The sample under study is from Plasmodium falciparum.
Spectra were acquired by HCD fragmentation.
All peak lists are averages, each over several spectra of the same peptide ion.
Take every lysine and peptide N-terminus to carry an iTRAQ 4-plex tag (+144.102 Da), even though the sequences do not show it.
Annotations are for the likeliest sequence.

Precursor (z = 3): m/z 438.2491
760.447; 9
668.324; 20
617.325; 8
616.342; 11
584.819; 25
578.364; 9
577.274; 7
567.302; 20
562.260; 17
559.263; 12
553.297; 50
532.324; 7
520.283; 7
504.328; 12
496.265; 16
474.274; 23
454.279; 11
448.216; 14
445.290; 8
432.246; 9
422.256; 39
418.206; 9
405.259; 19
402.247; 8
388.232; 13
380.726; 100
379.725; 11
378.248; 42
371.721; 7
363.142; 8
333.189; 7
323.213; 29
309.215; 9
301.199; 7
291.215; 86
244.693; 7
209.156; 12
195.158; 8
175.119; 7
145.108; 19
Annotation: 145.108 cleaved tag, 209.156 b1^2, 291.215 y1, 323.213 b3^2, 371.721 b4-18^2, 380.726 b4^2, 422.256 y2, 432.246 p-18^3, 553.297 y3, 668.324 y4, 760.447 b4
Candidate: KVEDMMK (0.99)
Modifications: only the fixed ones
Molecular formula: C48[13C]9H101N12[15N]3O15S2
Intensity explained: 51%
Bonds covered: 5 of 6
Order not fixed by the main ion series: V2-E3